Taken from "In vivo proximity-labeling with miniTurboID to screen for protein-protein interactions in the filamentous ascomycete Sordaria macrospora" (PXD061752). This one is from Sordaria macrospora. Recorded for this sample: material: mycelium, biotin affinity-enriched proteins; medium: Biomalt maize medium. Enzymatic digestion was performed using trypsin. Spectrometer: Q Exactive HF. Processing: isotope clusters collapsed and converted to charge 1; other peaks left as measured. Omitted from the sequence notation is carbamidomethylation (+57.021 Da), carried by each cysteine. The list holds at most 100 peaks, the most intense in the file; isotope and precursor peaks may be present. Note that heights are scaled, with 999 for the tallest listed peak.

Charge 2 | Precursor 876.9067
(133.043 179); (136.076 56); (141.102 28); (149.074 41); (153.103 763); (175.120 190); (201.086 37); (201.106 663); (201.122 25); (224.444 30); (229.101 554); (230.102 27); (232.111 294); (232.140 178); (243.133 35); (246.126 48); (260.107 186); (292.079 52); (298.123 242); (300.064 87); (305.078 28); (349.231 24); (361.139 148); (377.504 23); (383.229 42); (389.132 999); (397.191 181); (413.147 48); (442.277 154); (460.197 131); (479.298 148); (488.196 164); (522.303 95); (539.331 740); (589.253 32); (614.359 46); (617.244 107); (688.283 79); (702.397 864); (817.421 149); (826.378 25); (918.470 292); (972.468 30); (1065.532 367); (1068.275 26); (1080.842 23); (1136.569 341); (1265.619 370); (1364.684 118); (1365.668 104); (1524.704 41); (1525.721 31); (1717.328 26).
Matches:
  PMCVEAFTDYPPLGR [0.99]
Mods: only the fixed ones
Precursor mass error: -1.3 ppm
Intensity explained: 77%
Cleavages seen: 12 of 14
Precursor neutral mass: 1751.799 Da
Residues the ladder does not order: P1-M2, P12-L13
Explained peaks: b3 at 389.132 | y6 at 702.397 | y5 at 539.331 | a2 at 201.106 | b2 at 229.101 | y11 at 1265.619 | y9 at 1065.532 | y10 at 1136.569 | internal-CV-CO at 232.111 | y8 at 918.470 | y1 at 175.120 | internal-CV at 260.107 | immonium C(cam) at 133.043 | y2 at 232.140 | b4 at 488.196 | y4 at 442.277 | y7 at 817.421 | a3 at 361.139 | y12 at 1364.684 | b5 at 617.244 | y5-NH3 at 522.303 | b6 at 688.283 | immonium Y at 136.076 | internal-MC at 292.079 | y13 at 1524.704 | internal-EA at 201.086 | b2 iso1 at 230.102